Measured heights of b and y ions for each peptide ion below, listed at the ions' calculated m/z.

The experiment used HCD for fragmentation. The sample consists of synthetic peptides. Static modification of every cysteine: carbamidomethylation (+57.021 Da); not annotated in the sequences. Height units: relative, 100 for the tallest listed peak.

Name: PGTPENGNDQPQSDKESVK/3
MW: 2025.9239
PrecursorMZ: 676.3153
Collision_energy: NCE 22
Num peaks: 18
147.113 7 y1+
155.081 12 b2+
256.129 49 b3+
295.679 5 y5++
333.213 4 y3+
482.225 8 b5+
509.264 34 y9++
573.293 24 y10++
716.339 12 y13++
773.361 12 y14++
792.410 4 y7+
882.359 15 b9+
886.408 100 y16++
936.932 16 y17++
940.917 8 b18++
965.443 15 y18++
1010.417 10 b10+
1017.521 7 y9+

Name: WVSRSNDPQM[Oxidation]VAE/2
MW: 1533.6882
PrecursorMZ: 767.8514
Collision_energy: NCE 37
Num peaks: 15
148.060 12 y1+
219.098 12 y2+
286.155 8 b2+
423.199 5 b7++
465.201 1 y4+
471.725 11 b8++
529.288 4 b4+
535.754 16 b9++
609.272 12 b10++
730.363 6 b6+
845.390 100 b7+
942.443 7 b8+
1070.501 20 b9+
1217.537 4 b10+
1249.548 2 y11+

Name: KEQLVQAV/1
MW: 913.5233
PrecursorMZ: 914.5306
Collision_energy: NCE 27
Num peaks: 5
386.203 21 b3+
499.287 29 b4+
598.356 100 b5+
726.414 54 b6+
797.452 68 b7+

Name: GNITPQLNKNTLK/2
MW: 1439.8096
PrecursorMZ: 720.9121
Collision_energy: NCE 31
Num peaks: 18
147.113 7 y1+
172.072 28 b2+
260.197 4 y2+
285.156 24 b3+
361.245 2 y3+
386.203 25 b4+
475.287 4 y4+
479.788 4 y8++
528.314 44 y9++
578.838 20 y10++
603.382 5 y5+
635.380 3 y11++
717.425 9 y6+
830.509 13 y7+
958.568 6 y8+
1055.621 100 y9+
1156.668 13 y10+
1269.753 1 y11+

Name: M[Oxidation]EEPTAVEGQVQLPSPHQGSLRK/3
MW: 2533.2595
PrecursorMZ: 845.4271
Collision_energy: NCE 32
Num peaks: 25
147.113 8 y1+
277.085 65 b2+
406.128 77 b3+
461.764 13 y8++
553.807 20 y10++
560.352 12 y5+
610.349 5 y11++
675.265 4 b6+
688.410 8 y6+
723.912 11 y13++
774.334 7 b7+
787.942 5 y14++
816.452 14 y15++
880.974 22 y16++
922.522 25 y8+
930.508 30 y17++
966.026 17 y18++
1009.554 10 y9+
1016.550 16 y19++
1065.077 100 y20++
1106.607 100 y10+
1219.691 23 y11+
1347.749 19 y12+
1446.818 9 y13+
1631.898 7 y15+

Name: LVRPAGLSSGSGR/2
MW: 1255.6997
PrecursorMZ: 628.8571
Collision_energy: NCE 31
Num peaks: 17
175.119 21 y1+
213.160 11 b2+
232.140 2 y2+
369.261 57 b3+
444.730 12 y10++
463.226 3 y5+
522.781 8 y11++
550.258 4 y6+
663.342 3 y7+
707.456 6 b7+
720.363 6 y8+
794.488 5 b8+
881.520 4 b9+
888.453 100 y10+
938.542 6 b10+
1025.574 4 b11+
1082.595 9 b12+